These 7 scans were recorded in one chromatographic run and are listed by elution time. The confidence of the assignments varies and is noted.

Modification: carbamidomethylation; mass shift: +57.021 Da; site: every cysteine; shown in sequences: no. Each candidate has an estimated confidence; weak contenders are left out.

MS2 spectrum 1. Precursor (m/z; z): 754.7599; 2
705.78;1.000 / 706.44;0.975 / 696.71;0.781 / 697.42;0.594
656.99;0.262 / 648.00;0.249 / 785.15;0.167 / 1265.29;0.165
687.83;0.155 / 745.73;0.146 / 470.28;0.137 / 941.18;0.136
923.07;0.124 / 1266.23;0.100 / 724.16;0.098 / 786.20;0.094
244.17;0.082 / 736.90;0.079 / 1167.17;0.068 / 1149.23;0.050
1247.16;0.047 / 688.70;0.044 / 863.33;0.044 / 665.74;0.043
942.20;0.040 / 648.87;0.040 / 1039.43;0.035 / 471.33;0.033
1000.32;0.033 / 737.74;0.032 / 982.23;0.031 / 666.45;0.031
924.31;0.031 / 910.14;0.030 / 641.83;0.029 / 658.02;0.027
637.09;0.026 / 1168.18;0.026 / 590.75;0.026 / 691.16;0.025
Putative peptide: GRS(ph)ECDSS(ph)PEPK - 80%; GRSECDS(ph)S(ph)PEPK - 5%
These differ only in where the modification sits.
Peak identities for the first candidate:
705.78;1.000 [prec-H3PO4++] / 706.44;0.975 [unassigned] / 696.71;0.781 [unassigned] / 697.42;0.594 [unassigned]
656.99;0.262 [unassigned] / 648.00;0.249 [y10++] / 785.15;0.167 [b6] / 1265.29;0.165 [b10]
687.83;0.155 [unassigned] / 745.73;0.146 [prec-H2O++] / 470.28;0.137 [y4] / 941.18;0.136 [b8-H3PO4]
923.07;0.124 [unassigned] / 1266.23;0.100 [b10 isotope] / 724.16;0.098 [y6] / 786.20;0.094 [b6 isotope]
244.17;0.082 [y2] / 736.90;0.079 [unassigned] / 1167.17;0.068 [b10-H3PO4] / 1149.23;0.050 [unassigned]
1247.16;0.047 [b10-H2O] / 688.70;0.044 [unassigned] / 863.33;0.044 [unassigned] / 665.74;0.043 [unassigned]
942.20;0.040 [b8-H3PO4 isotope] / 648.87;0.040 [unassigned] / 1039.43;0.035 [b8] / 471.33;0.033 [unassigned]
1000.32;0.033 [unassigned] / 737.74;0.032 [unassigned] / 982.23;0.031 [y8-NH3] / 666.45;0.031 [unassigned]
924.31;0.031 [unassigned] / 910.14;0.030 [unassigned] / 641.83;0.029 [unassigned] / 658.02;0.027 [unassigned]
637.09;0.026 [y5] / 1168.18;0.026 [b10-H3PO4 isotope] / 590.75;0.026 [unassigned] / 691.16;0.025 [unassigned]

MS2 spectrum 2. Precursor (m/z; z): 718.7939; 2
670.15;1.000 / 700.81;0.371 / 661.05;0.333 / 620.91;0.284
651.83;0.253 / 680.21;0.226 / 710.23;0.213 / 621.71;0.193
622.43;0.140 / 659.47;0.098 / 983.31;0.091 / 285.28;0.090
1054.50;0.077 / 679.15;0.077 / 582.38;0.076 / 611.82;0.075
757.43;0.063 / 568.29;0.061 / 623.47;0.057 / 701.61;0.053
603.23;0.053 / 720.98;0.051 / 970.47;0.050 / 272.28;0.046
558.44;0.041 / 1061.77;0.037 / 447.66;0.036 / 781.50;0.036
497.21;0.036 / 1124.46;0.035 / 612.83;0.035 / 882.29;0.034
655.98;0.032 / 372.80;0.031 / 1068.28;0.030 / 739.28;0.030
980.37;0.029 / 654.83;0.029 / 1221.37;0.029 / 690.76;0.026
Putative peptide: SKS(ph)ATTTPSGS(ph)PR - 40%; S(ph)KSATTTPSGS(ph)PR - 30%; SKS(ph)ATTTPS(ph)GSPR - 15%; S(ph)KSATTTPS(ph)GSPR - 10%
These differ only in where the modification sits.
Peak identities for the first candidate:
670.15;1.000 [prec-H3PO4++] / 700.81;0.371 [unassigned] / 661.05;0.333 [unassigned] / 620.91;0.284 [unassigned]
651.83;0.253 [unassigned] / 680.21;0.226 [y6] / 710.23;0.213 [unassigned] / 621.71;0.193 [unassigned]
622.43;0.140 [unassigned] / 659.47;0.098 [b7-H3PO4] / 983.31;0.091 [y9] / 285.28;0.090 [b3-H3PO4]
1054.50;0.077 [y10] / 679.15;0.077 [unassigned] / 582.38;0.076 [y6-H3PO4] / 611.82;0.075 [unassigned]
757.43;0.063 [b7] / 568.29;0.061 [unassigned] / 623.47;0.057 [unassigned] / 701.61;0.053 [unassigned]
603.23;0.053 [unassigned] / 720.98;0.051 [unassigned] / 970.47;0.050 [a10] / 272.28;0.046 [y2]
558.44;0.041 [b6-H3PO4] / 1061.77;0.037 [unassigned] / 447.66;0.036 [unassigned] / 781.50;0.036 [y7]
497.21;0.036 [unassigned] / 1124.46;0.035 [unassigned] / 612.83;0.035 [unassigned] / 882.29;0.034 [y8]
655.98;0.032 [unassigned] / 372.80;0.031 [unassigned] / 1068.28;0.030 [unassigned] / 739.28;0.030 [b7-H2O]
980.37;0.029 [b10-H2O] / 654.83;0.029 [unassigned] / 1221.37;0.029 [y11] / 690.76;0.026 [unassigned]

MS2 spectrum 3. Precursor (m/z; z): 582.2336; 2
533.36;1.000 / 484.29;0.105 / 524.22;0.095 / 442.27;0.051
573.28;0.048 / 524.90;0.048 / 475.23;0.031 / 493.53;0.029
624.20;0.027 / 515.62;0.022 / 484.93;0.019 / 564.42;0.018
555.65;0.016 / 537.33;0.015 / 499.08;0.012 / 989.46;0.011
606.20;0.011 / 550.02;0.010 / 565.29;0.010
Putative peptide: S(ph)RSGSS(ph)PGLR - 30%; SRS(ph)GSS(ph)PGLR - 20%; SRSGS(ph)S(ph)PGLR - 15%; S(ph)RSGS(ph)SPGLR - 10%
These differ only in where the modification sits.
Peak identities for the first candidate:
533.36;1.000 [prec-H3PO4++] / 484.29;0.105 [unassigned] / 524.22;0.095 [unassigned] / 442.27;0.051 [y4]
573.28;0.048 [prec-H2O++] / 524.90;0.048 [unassigned] / 475.23;0.031 [unassigned] / 493.53;0.029 [unassigned]
624.20;0.027 [b6-H3PO4] / 515.62;0.022 [unassigned] / 484.93;0.019 [unassigned] / 564.42;0.018 [unassigned]
555.65;0.016 [unassigned] / 537.33;0.015 [unassigned] / 499.08;0.012 [unassigned] / 989.46;0.011 [b9]
606.20;0.011 [unassigned] / 550.02;0.010 [unassigned] / 565.29;0.010 [unassigned]

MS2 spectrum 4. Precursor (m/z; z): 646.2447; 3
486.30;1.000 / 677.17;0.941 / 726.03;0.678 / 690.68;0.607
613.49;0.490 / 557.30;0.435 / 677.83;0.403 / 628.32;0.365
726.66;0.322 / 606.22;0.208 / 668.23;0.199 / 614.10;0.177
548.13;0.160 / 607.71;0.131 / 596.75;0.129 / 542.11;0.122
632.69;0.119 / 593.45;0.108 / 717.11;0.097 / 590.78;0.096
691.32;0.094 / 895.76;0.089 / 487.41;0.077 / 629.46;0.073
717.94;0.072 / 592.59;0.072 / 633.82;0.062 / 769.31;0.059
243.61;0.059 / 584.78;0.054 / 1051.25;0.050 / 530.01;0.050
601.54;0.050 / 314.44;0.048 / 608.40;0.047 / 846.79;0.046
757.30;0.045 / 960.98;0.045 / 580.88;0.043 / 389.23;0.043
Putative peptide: S(ph)KGDSDVS(ph)DEEAAPQNK - 45%; SKGDS(ph)DVS(ph)DEEAAPQNK - 40%; S(ph)KGDS(ph)DVSDEEAAPQNK - 10%
These differ only in where the modification sits.
Peak identities for the first candidate:
486.30;1.000 [y4] / 677.17;0.941 [b13-H3PO4++] / 726.03;0.678 [unassigned] / 690.68;0.607 [b12++]
613.49;0.490 [prec-H3PO4+++] / 557.30;0.435 [y5] / 677.83;0.403 [unassigned] / 628.32;0.365 [y6]
726.66;0.322 [b13++] / 606.22;0.208 [b11-H3PO4++] / 668.23;0.199 [unassigned] / 614.10;0.177 [unassigned]
548.13;0.160 [unassigned] / 607.71;0.131 [unassigned] / 596.75;0.129 [unassigned] / 542.11;0.122 [b10-H3PO4++]
632.69;0.119 [unassigned] / 593.45;0.108 [unassigned] / 717.11;0.097 [b13-H2O++] / 590.78;0.096 [b10++ or y16+++]
691.32;0.094 [unassigned] / 895.76;0.089 [b16++] / 487.41;0.077 [y4 isotope] / 629.46;0.073 [y6 isotope]
717.94;0.072 [unassigned] / 592.59;0.072 [unassigned] / 633.82;0.062 [unassigned] / 769.31;0.059 [b7]
243.61;0.059 [y4++] / 584.78;0.054 [unassigned] / 1051.25;0.050 [b9] / 530.01;0.050 [unassigned]
601.54;0.050 [unassigned] / 314.44;0.048 [unassigned] / 608.40;0.047 [unassigned] / 846.79;0.046 [b16-H3PO4++]
757.30;0.045 [y7] / 960.98;0.045 [unassigned] / 580.88;0.043 [unassigned] / 389.23;0.043 [y3]

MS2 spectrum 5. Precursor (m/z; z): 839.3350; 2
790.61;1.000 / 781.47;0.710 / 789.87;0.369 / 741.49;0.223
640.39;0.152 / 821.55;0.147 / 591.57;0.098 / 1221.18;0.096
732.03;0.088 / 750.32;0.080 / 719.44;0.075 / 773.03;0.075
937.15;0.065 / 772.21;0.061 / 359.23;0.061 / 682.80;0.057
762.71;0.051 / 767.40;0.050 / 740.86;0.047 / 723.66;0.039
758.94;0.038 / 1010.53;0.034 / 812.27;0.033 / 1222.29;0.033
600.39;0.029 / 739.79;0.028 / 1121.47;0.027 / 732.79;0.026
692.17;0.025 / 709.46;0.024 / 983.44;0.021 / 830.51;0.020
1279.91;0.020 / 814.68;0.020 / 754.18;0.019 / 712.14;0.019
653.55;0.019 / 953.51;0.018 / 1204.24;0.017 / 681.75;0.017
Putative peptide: SGSS(ph)PGLRDGSGT(ph)PSR - 75%; SGS(ph)SPGLRDGSGT(ph)PSR - 5%
These differ only in where the modification sits.
Peak identities for the first candidate:
790.61;1.000 [prec-H3PO4++] / 781.47;0.710 [unassigned] / 789.87;0.369 [unassigned] / 741.49;0.223 [y7]
640.39;0.152 [y12++] / 821.55;0.147 [unassigned] / 591.57;0.098 [y11++ or y12-H3PO4++] / 1221.18;0.096 [b13-H3PO4]
732.03;0.088 [unassigned] / 750.32;0.080 [unassigned] / 719.44;0.075 [unassigned] / 773.03;0.075 [unassigned]
937.15;0.065 [b9] / 772.21;0.061 [unassigned] / 359.23;0.061 [y3] / 682.80;0.057 [unassigned]
762.71;0.051 [unassigned] / 767.40;0.050 [y14++] / 740.86;0.047 [unassigned] / 723.66;0.039 [y13++]
758.94;0.038 [unassigned] / 1010.53;0.034 [unassigned] / 812.27;0.033 [unassigned] / 1222.29;0.033 [b13-H3PO4 isotope]
600.39;0.029 [unassigned] / 739.79;0.028 [unassigned] / 1121.47;0.027 [b12-NH3] / 732.79;0.026 [unassigned]
692.17;0.025 [unassigned] / 709.46;0.024 [unassigned] / 983.44;0.021 [b11-H3PO4] / 830.51;0.020 [unassigned]
1279.91;0.020 [unassigned] / 814.68;0.020 [unassigned] / 754.18;0.019 [unassigned] / 712.14;0.019 [unassigned]
653.55;0.019 [unassigned] / 953.51;0.018 [unassigned] / 1204.24;0.017 [unassigned] / 681.75;0.017 [unassigned]

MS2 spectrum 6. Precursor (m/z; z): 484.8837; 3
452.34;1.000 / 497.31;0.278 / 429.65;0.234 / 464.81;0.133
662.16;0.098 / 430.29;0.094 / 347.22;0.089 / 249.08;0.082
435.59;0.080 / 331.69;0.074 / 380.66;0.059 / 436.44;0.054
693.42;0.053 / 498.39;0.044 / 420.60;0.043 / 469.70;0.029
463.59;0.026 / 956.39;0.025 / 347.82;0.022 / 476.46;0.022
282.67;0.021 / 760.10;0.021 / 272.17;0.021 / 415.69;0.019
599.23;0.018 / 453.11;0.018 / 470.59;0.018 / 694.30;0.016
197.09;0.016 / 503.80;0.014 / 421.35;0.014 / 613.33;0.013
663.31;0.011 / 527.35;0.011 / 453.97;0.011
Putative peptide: ARS(ph)T(ph)PSPVPQPR - 40%; ARST(ph)PS(ph)PVPQPR - 35%; ARS(ph)TPS(ph)PVPQPR - 20%
These differ only in where the modification sits.
Peak identities for the first candidate:
452.34;1.000 [prec-H3PO4+++] / 497.31;0.278 [y4] / 429.65;0.234 [b7++ or b8-H3PO4++] / 464.81;0.133 [unassigned]
662.16;0.098 [b6-H3PO4] / 430.29;0.094 [unassigned] / 347.22;0.089 [y6++] / 249.08;0.082 [y4++]
435.59;0.080 [unassigned] / 331.69;0.074 [b6-H3PO4++] / 380.66;0.059 [unassigned] / 436.44;0.054 [unassigned]
693.42;0.053 [y6] / 498.39;0.044 [y4 isotope] / 420.60;0.043 [unassigned] / 469.70;0.029 [b8-H2O++]
463.59;0.026 [unassigned] / 956.39;0.025 [b8] / 347.82;0.022 [unassigned] / 476.46;0.022 [unassigned]
282.67;0.021 [unassigned] / 760.10;0.021 [unassigned] / 272.17;0.021 [y2] / 415.69;0.019 [unassigned]
599.23;0.018 [unassigned] / 453.11;0.018 [unassigned] / 470.59;0.018 [unassigned] / 694.30;0.016 [y6 isotope]
197.09;0.016 [unassigned] / 503.80;0.014 [unassigned] / 421.35;0.014 [unassigned] / 613.33;0.013 [unassigned]
663.31;0.011 [b6-H3PO4 isotope] / 527.35;0.011 [unassigned] / 453.97;0.011 [unassigned]

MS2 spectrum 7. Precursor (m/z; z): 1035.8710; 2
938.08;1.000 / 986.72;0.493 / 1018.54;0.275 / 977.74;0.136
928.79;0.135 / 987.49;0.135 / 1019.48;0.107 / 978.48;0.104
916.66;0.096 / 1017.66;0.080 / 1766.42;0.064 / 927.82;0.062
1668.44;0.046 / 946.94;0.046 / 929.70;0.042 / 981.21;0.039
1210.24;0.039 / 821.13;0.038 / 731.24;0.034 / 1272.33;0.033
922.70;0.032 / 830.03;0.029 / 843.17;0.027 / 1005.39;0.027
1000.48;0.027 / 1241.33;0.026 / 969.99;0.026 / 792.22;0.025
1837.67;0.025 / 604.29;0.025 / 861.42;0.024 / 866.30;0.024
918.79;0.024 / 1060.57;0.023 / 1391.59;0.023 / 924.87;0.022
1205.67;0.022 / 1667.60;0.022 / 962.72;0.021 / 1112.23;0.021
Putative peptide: TDDT(ph)S(ph)GEDNDEKEAVASK - 75%; T(ph)DDTS(ph)GEDNDEKEAVASK - 15%; T(ph)DDT(ph)SGEDNDEKEAVASK - 5%
These differ only in where the modification sits.
Peak identities for the first candidate:
938.08;1.000 [unassigned] / 986.72;0.493 [prec-H3PO4++] / 1018.54;0.275 [unassigned] / 977.74;0.136 [unassigned]
928.79;0.135 [unassigned] / 987.49;0.135 [unassigned] / 1019.48;0.107 [unassigned] / 978.48;0.104 [unassigned]
916.66;0.096 [unassigned] / 1017.66;0.080 [unassigned] / 1766.42;0.064 [b15] / 927.82;0.062 [y16++]
1668.44;0.046 [b15-H3PO4] / 946.94;0.046 [unassigned] / 929.70;0.042 [unassigned] / 981.21;0.039 [b8]
1210.24;0.039 [b10] / 821.13;0.038 [unassigned] / 731.24;0.034 [unassigned] / 1272.33;0.033 [unassigned]
922.70;0.032 [unassigned] / 830.03;0.029 [unassigned] / 843.17;0.027 [unassigned] / 1005.39;0.027 [unassigned]
1000.48;0.027 [unassigned] / 1241.33;0.026 [b11-H3PO4] / 969.99;0.026 [unassigned] / 792.22;0.025 [unassigned]
1837.67;0.025 [unassigned] / 604.29;0.025 [y6] / 861.42;0.024 [y8] / 866.30;0.024 [b7]
918.79;0.024 [unassigned] / 1060.57;0.023 [unassigned] / 1391.59;0.023 [y13] / 924.87;0.022 [unassigned]
1205.67;0.022 [y11] / 1667.60;0.022 [b14] / 962.72;0.021 [unassigned] / 1112.23;0.021 [b10-H3PO4]

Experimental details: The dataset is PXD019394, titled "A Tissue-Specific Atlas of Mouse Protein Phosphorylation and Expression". Taxonomy: Mus musculus. Experimental condition: run type: fraction series; material: testis; extract: phosphopeptides, SCX-IMAC enrichment; fraction: 6. Proteins were proteolysed with trypsin. The mass spectrometer used was LTQ Orbitrap, with CID as the fragmentation method. Fragments were measured at unit resolution, so match them within 0.5 m/z.